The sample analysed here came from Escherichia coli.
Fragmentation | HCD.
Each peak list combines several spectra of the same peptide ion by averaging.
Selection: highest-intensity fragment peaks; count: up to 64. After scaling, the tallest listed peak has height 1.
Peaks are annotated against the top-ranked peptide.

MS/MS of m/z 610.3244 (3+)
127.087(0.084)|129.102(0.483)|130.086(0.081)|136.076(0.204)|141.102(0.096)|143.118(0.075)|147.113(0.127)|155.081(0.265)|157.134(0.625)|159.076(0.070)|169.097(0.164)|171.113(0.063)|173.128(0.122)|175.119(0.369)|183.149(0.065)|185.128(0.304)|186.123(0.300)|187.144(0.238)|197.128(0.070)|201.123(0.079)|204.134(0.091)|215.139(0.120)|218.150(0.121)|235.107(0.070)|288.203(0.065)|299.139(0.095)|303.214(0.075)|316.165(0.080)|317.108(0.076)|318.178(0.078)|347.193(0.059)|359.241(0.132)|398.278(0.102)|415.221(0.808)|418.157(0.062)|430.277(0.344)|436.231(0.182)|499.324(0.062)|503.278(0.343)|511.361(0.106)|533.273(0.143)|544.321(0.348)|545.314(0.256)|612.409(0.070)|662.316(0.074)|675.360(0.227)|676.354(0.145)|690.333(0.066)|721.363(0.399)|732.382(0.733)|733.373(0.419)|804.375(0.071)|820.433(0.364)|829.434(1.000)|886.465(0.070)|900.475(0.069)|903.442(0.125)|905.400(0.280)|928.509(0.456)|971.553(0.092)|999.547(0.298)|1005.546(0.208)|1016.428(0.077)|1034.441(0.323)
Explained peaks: 141.102: b3-H2O(2+), 175.119: y1, 288.203: y2, 317.108: int(SGGD), 359.241: y3, 398.278: b4, 430.277: y4, 511.361: b5, 612.409: b6, 733.373: y7, 928.509: b10, 971.553: a11, 999.547: b11
Assignment: KIGVLTSGGDAPGMN[Deamidated]AAIR (confidence 0.99)
Modified residues: deamidation on N15
Elemental formula: C77H133N23O26S
Theoretical neutral mass: 1827.9513 Da
Share of listed intensity explained: 20%
Protein: ATP-dependent 6-phosphofructokinase isozyme 1 (pfkA, P0A796)
Protein positions: 4-22
Protein's organism: Escherichia coli
Order not shown by the fragments: K1-V4, S7-D10, G13-N15